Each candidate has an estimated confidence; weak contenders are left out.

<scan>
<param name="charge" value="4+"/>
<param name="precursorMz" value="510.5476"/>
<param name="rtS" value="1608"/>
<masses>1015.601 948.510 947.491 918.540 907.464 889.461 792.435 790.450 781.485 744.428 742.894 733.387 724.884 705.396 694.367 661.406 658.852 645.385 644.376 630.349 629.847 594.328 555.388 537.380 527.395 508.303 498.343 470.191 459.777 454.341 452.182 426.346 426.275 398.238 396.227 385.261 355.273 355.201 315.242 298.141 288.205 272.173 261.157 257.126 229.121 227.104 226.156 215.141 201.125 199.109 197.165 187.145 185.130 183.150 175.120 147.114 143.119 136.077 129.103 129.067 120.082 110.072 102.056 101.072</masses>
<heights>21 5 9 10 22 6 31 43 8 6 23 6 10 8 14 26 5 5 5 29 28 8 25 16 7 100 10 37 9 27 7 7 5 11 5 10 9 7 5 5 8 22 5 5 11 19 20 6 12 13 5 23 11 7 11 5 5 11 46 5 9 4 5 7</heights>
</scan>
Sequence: KIIVTPEAGDPKEYLIPR, probability 0.99
Modified residues: none
Elemental formula: C94H155N23O27
Monoisotopic mass: 2038.1463 Da
Error: +7.4 ppm
Share of listed intensity explained: 68%
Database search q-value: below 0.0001
Measured neutral mass: 2038.161 Da
Residues whose order the peaks leave open: K1-I3, G9-D10
Assigned peaks: internal AG-28 101.07 | imm E 102.06 | internal AG 129.07 | imm Y 136.08 | y1 175.12 | internal TP 199.11 | internal VT 201.13 | internal PK 226.16 | internal PE 227.10 | y2 272.17 | internal PEA 298.14 | internal PKE 355.20 | b3 355.27 | y3 385.26 | a4 426.35 | b4 454.34 | y7^2+ 459.78 | internal PEAGD 470.19 | y4 498.34 | y8^2+ 508.30 | a5 527.40 | b5-18 537.38 | b5 555.39 | y10^2+ 594.33 | y11^2+ 629.85 | y11^2+ 13C 630.35 | y5-17 644.38 | y5 661.41 | y12^2+ 694.37 | y13^2+ 742.89 | internal PKEYLI 744.43 | b7 781.49 | y6 790.45 | y7 918.54 | y8 1015.60

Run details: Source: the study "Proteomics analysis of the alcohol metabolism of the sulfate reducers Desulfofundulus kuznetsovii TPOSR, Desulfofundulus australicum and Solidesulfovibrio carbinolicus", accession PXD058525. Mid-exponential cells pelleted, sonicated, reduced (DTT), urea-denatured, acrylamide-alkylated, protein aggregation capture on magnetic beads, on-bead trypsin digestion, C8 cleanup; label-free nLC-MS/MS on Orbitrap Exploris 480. Recorded for this sample: material: cells; genotype: wild type; treatment: electron donor: methanol; dose: 20 mM; medium: sulfate basal medium with cobalt and vitamin B12; time: mid-exponential phase. The sample was digested using trypsin. Measured on Orbitrap Exploris 480 (HCD).